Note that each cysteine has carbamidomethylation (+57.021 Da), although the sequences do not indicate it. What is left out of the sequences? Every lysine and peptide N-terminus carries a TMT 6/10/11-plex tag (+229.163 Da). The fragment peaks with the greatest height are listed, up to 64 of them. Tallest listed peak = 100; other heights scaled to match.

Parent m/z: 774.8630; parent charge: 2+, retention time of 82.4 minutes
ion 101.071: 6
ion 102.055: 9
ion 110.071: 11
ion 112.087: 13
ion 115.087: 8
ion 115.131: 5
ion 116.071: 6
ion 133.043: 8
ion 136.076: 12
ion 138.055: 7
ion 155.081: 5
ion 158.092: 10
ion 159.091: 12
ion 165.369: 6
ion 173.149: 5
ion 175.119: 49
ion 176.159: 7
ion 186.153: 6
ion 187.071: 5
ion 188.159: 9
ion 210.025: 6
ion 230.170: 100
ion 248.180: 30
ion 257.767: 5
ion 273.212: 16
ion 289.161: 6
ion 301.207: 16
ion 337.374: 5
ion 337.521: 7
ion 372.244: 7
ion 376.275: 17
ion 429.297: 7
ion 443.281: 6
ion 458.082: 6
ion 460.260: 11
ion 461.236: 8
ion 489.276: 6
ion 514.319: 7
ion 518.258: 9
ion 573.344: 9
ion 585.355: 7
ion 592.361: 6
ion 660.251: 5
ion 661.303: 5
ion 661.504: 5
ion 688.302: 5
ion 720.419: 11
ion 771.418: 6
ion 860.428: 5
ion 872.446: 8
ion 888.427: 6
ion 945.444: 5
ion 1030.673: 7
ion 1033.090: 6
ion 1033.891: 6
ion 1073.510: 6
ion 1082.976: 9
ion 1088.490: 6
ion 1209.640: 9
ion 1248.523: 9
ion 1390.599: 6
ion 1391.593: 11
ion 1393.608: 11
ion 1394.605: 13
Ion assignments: 175.119 is y1 | 661.303 is y5 | 1088.490 is y9 | 1248.523 is y10 | 301.207 is b1 | 461.236 is b2 | 518.258 is b3 | 888.427 is b6 | 945.444 is b7 | 1073.510 is b8 | 158.092 is y1-NH3 | 273.212 is a1 | 860.428 is a6 | 101.071 is Imm-Q | 112.087 is Imm-R-NH3 | 133.043 is Imm-C(cam) | 159.091 is Imm-W | 230.170 is tag ion
Candidate: ACGPCIGQWDR
Confidence in the match: 99%
Competing matches: none close
Calculated monoisotopic mass: 1547.7176 Da | Explained intensity: 44% | Species: Mus musculus | Cleavage: one end was not made by the enzyme | Residues the ladder does not order: P4-I6, W9-D10

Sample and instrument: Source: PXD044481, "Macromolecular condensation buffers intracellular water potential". The sample is from Mus musculus. Sample details: material: primary lung fibroblasts; tmt channels: control, hypoosmotic, hyperosmotic, low temperature, high temperature (duplicates) mixed in one run. The digest was prepared with trypsin. The instrument was Q Exactive, and the fragmentation method was HCD.